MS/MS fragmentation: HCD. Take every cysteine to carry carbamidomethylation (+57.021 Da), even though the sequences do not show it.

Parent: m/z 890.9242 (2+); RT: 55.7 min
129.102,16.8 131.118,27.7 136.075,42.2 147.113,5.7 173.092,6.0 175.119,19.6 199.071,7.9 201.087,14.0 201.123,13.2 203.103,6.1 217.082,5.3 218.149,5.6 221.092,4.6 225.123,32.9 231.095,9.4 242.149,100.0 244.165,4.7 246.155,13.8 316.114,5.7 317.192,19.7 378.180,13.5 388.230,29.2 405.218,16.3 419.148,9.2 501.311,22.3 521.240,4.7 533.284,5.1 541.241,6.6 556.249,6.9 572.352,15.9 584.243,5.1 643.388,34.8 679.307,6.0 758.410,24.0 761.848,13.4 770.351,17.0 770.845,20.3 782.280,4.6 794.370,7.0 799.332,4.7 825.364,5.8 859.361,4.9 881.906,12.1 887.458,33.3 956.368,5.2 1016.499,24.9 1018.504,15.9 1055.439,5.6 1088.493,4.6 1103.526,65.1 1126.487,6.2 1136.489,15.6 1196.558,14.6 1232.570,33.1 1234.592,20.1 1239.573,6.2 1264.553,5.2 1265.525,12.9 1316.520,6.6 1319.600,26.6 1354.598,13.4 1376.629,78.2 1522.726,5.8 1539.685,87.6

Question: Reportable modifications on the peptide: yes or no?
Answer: No modifications to list.

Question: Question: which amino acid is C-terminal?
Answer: Residue: arginine (R).

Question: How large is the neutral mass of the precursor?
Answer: 1779.834 Da, the result of (m/z minus 1.00728) times 2.

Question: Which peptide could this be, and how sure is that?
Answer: LQYGSESEEDAALAAAR - very strong, 99%

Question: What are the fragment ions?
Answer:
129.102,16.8[none] 131.118,27.7[none] 136.075,42.2[Y immonium] 147.113,5.7[none] 173.092,6.0[none] 175.119,19.6[y1] 199.071,7.9[internal-SE-H2O] 201.087,14.0[none] 201.123,13.2[none] 203.103,6.1[none] 217.082,5.3[internal-SE] 218.149,5.6[none] 221.092,4.6[internal-YG] 225.123,32.9[b2-NH3] 231.095,9.4[none] 242.149,100.0[b2] 244.165,4.7[none] 246.155,13.8[y2] 316.114,5.7[internal-EDA] 317.192,19.7[y3] 378.180,13.5[none] 388.230,29.2[y4] 405.218,16.3[b3] 419.148,9.2[none] 501.311,22.3[y5] 521.240,4.7[none] 533.284,5.1[none] 541.241,6.6[none] 556.249,6.9[none] 572.352,15.9[y6] 584.243,5.1[none] 643.388,34.8[y7] 679.307,6.0[none] 758.410,24.0[y8] 761.848,13.4[none] 770.351,17.0[y15²⁺] 770.845,20.3[none] 782.280,4.6[none] 794.370,7.0[none] 799.332,4.7[none] 825.364,5.8[y16-H2O²⁺] 859.361,4.9[none] 881.906,12.1[precursor-H2O²⁺] 887.458,33.3[y9] 956.368,5.2[none] 1016.499,24.9[y10] 1018.504,15.9[none] 1055.439,5.6[none] 1088.493,4.6[none] 1103.526,65.1[y11] 1126.487,6.2[none] 1136.489,15.6[none] 1196.558,14.6[none] 1232.570,33.1[y12] 1234.592,20.1[none] 1239.573,6.2[none] 1264.553,5.2[none] 1265.525,12.9[none] 1316.520,6.6[none] 1319.600,26.6[y13] 1354.598,13.4[none] 1376.629,78.2[y14] 1522.726,5.8[none] 1539.685,87.6[y15]

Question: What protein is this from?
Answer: Protein polybromo-1 (PBRM1, Q86U86), residues 349 to 365.

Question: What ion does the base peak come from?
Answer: The peak at m/z 242.149 is b2: the first 2 residues (LQ), charge 1+.